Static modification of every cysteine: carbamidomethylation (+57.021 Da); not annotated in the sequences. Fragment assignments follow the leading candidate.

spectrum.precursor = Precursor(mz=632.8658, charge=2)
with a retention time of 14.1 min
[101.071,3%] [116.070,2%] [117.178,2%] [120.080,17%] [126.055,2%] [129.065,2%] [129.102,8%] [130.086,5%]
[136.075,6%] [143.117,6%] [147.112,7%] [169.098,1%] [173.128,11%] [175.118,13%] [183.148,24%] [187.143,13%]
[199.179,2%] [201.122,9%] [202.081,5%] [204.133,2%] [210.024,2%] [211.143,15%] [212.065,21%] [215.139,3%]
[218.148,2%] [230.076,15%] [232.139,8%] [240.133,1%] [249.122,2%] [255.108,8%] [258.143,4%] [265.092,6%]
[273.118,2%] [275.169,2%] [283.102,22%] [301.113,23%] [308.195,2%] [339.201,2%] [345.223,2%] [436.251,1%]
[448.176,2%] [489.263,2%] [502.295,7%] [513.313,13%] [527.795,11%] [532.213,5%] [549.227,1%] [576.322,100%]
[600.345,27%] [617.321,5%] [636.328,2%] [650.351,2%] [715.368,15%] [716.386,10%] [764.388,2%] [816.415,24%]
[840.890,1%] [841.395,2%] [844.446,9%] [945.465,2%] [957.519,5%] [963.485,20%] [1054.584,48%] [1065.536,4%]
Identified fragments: {"175.118": "y1", "502.295": "y4", "617.321": "y5", "716.386": "y6", "844.446": "y7", "1054.584": "y9", "527.795": "y9^2+", "576.322": "y10^2+", "211.143": "b2", "308.195": "b3", "183.148": "a2", "339.201": "internal-PIQ", "436.251": "internal-PPIQ", "650.351": "internal-PPIQVD", "101.071": "imm(Q)"}
Match: IPPIQVDVVER
Confidence: 0.99
Calculated mass: 1263.7187 Da
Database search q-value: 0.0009
Source protein: Major vault protein beta (mvpB, P54659)
Precursor neutral mass: 1263.717 Da
Specificity: one end was not made by the enzyme
Residues whose order the peaks leave open: V8-E10

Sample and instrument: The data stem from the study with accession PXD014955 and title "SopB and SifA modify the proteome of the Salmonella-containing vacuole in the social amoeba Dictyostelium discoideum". The study covers Dictyostelium discoideum and Salmonella enterica subsp. enterica serovar Typhimurium str. 14028S. The proteins had been digested by trypsin. For these measurements the instrument was Q Exactive and fragmentation was done by HCD.